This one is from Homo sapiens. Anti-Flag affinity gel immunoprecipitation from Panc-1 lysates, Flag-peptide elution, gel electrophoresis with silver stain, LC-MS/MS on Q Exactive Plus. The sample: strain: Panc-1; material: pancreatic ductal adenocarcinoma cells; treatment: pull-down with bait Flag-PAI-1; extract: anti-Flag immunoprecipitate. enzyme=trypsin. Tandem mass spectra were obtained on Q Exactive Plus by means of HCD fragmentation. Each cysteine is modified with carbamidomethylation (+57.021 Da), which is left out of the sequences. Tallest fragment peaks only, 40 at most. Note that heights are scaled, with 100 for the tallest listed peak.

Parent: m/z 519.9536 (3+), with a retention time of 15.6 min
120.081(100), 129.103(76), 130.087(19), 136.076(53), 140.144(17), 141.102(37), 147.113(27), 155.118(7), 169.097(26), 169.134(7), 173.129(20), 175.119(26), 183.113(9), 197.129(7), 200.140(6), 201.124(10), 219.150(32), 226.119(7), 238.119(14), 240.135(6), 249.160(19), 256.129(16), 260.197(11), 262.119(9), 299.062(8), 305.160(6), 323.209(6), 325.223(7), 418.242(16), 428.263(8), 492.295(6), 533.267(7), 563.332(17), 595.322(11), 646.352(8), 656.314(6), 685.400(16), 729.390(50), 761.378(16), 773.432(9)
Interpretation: (+26)-AASIFGGAKPVDTAAR
Probability correct: 0.35
Alternative assignments: none of these (0.65)
Assigned peaks: 120.08 = immonium F, 141.10 = a2, 169.10 = b2, 175.12 = y1, 238.12 = b3-H2O, 256.13 = b3, 262.12 = internal FGG, 325.22 = internal KPV, 418.24 = y4, 533.27 = y5, 595.32 = y12++, 729.39 = y7